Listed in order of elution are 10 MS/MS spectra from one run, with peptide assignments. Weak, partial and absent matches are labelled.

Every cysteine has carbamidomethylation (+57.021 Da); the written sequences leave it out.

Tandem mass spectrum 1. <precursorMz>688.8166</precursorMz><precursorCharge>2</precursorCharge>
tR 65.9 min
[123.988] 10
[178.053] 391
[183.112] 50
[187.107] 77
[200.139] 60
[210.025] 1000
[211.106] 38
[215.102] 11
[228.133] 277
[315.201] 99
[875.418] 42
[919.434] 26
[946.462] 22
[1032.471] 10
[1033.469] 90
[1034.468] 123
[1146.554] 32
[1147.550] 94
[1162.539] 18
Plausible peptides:
* DVDTADSGEQALR, high, 90%
Peaks accounted for: 875.418 y8+, 946.462 y9+, 1162.539 y11+, 215.102 b2+, 187.107 a2+

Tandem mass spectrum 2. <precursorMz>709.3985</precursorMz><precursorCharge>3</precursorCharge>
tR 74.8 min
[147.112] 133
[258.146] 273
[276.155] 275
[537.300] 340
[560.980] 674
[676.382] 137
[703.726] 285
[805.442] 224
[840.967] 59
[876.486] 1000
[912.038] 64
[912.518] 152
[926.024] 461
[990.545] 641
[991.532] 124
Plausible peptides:
* SLHRRPLAEHVAIEAAVEK, high, 90%
Peaks accounted for: 147.112 y1+, 276.155 y2+, 805.442 b14++, 840.967 b15++, 876.486 b16++, 926.024 b17++, 990.545 b18++, 258.146 y2-H2O+, 912.518 y9-NH3+, 703.726 precursor-NH3+++

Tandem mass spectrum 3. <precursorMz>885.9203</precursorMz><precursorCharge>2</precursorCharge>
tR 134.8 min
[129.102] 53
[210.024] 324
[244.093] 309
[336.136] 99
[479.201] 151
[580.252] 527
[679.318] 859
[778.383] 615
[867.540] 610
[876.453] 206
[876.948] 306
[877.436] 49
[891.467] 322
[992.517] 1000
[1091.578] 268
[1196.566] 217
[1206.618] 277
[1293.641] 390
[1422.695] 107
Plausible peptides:
* FSNESDVTLVVTSCGR, very high, 99%
Peaks accounted for: 479.201 y4+, 580.252 y5+, 679.318 y6+, 778.383 y7+, 891.467 y8+, 992.517 y9+, 1091.578 y10+, 1206.618 y11+, 1293.641 y12+, 1422.695 y13+, 244.093 internal NE

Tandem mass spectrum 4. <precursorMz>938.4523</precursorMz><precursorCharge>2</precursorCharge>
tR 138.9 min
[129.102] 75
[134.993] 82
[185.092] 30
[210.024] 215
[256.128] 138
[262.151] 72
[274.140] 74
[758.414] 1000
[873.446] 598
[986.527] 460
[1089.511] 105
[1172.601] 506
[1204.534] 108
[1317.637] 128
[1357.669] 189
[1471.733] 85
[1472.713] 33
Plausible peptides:
* TTAMNGQWIDPTGAAVSR, high, 90%
Peaks accounted for: 262.151 y2+, 758.414 y8+, 873.446 y9+, 986.527 y10+, 1172.601 y11+, 1357.669 y13+, 1471.733 y14+, 274.140 b3+, 185.092 b2-H2O+, 256.128 b3-H2O+

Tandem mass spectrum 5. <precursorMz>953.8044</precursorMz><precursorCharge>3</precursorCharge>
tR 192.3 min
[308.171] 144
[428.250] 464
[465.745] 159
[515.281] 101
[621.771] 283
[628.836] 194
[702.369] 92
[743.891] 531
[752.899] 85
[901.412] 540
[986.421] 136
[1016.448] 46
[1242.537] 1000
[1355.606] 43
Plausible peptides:
* GIHIDGISHVINFTLPEDPDDYVHR, high, 90%
Peaks accounted for: 901.412 y7+, 1016.448 y8+, 1242.537 y10+, 621.771 y10++, 1355.606 y11+, 308.171 b3+, 465.745 b9++, 515.281 b10++, 628.836 b12++, 702.369 b13++, 752.899 b14++, 743.891 b14-H2O++

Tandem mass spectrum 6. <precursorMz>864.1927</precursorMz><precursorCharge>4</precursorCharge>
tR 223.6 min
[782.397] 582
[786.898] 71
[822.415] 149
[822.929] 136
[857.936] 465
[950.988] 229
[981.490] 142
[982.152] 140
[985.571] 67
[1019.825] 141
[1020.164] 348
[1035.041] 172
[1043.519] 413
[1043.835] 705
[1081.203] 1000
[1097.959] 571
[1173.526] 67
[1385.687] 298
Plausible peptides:
* LVLADGTRLDSEDPASVAAFESSHAELLEALAR, high, 90%
Peaks accounted for: 985.571 y9+, 786.898 y14++, 822.415 y15++, 857.936 y16++, 950.988 y18++, 1035.041 y20++, 981.490 y28+++, 1019.825 y29+++, 1043.519 y30+++, 1081.203 y31+++, 1385.687 b13+, 1020.164 y29+++ isotope

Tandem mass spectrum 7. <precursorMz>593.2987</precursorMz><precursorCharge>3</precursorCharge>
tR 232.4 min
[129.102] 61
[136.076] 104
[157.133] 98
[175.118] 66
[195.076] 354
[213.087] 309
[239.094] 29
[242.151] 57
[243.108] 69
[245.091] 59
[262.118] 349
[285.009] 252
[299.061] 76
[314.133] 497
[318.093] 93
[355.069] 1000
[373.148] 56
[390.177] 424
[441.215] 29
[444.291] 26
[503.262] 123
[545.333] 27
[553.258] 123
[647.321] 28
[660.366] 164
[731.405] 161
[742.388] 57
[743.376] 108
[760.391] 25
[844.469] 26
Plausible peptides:
* DSDMVLLCLADTAVVR, high, 90%
Peaks accounted for: 175.118 y1+, 444.291 y4+, 545.333 y5+, 660.366 y6+, 731.405 y7+, 318.093 b3+

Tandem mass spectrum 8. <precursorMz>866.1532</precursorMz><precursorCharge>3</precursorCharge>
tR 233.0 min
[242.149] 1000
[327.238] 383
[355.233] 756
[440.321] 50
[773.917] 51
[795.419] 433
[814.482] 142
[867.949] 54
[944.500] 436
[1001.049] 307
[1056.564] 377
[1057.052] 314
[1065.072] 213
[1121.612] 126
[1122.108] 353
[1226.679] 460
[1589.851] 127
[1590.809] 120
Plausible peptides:
* AGLLIQLANLPEHPESVPINMLVK, high, 90%
Peaks accounted for: 814.482 y7+, 1226.679 y11+, 795.419 y14++, 944.500 y17++, 1001.049 y18++, 1065.072 y19++, 1121.612 y20++, 242.149 b3+, 355.233 b4+, 1056.564 y19-NH3++, 327.238 a4+

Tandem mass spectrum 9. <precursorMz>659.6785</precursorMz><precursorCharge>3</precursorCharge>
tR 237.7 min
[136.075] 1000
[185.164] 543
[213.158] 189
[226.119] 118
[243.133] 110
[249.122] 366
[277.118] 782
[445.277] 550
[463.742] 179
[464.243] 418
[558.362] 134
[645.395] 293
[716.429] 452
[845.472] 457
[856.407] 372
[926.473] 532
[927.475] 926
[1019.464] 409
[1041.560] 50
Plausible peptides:
* VLDGDLDQYLEASLKQGL, low, 45%
* VLDGDIDQYLEASLKQGL, low, 45%
I/L variants: identical fragment masses.
Peaks accounted for (best match): 445.277 y4+, 558.362 y5+, 645.395 y6+, 716.429 y7+, 845.472 y8+, 213.158 b2+, 856.407 b8+, 1019.464 b9+, 185.164 a2+, 243.133 internal LE, 136.075 imm(Y)

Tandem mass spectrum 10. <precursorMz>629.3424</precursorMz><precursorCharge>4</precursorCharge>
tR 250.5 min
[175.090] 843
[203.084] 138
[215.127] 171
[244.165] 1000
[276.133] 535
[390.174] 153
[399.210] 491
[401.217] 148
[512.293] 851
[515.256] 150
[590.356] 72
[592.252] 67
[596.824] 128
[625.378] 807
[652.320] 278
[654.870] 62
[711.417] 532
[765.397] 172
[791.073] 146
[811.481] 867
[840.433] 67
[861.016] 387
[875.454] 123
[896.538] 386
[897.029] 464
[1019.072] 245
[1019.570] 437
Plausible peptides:
* AMFQNMAVSLIEHELIKTTLPK, high, 90%
Peaks accounted for: 244.165 y2+, 590.356 y10++, 654.870 y11++, 711.417 y12++, 811.481 y14++, 861.016 y15++, 896.538 y16++, 1019.072 y18++, 203.084 b2+, 592.252 b5+, 175.090 a2+, 276.133 internal FQ, 390.174 internal FQN, 1019.570 y18++ isotope

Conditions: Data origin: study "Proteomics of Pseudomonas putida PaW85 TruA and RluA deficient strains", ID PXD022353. The origin of the sample is Pseudomonas putida KT2440. Experimental condition: strain: PaW85 (KT2440 isogenic); material: whole cells; genotype: truA deletion; medium: M9 glucose + casamino acids; time: mid-log phase. Cleaved with trypsin. Note that the instrument was LTQ Orbitrap XL.